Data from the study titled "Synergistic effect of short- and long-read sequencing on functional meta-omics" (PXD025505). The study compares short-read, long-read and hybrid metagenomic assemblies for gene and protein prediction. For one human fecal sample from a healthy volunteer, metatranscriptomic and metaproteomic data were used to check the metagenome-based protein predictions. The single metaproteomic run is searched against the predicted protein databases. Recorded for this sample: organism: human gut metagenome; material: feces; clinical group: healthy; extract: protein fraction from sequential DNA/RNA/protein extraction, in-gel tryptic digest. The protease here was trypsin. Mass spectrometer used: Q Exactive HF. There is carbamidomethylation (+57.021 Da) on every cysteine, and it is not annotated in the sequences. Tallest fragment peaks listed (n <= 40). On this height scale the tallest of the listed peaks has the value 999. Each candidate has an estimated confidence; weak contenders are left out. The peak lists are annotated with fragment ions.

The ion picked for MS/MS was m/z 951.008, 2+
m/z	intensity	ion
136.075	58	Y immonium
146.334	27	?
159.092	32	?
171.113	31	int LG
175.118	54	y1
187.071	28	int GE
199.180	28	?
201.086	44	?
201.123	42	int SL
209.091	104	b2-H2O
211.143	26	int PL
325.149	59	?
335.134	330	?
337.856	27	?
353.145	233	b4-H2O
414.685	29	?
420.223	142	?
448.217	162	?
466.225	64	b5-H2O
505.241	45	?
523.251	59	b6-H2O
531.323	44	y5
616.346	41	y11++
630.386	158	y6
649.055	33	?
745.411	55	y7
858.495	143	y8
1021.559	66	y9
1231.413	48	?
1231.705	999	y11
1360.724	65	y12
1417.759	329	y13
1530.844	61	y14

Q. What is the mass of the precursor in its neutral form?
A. Subtract 1.00728 from the m/z and multiply the result by 2: 1900.001 Da.

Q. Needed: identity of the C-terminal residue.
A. R, that is, arginine.

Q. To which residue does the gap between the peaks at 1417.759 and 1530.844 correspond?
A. Gap of 113.085 observed, consistent with residue mass 113.084 for leucine or isoleucine (L/I).

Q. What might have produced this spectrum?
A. EPGSLGEPLYLDVAATLR - confident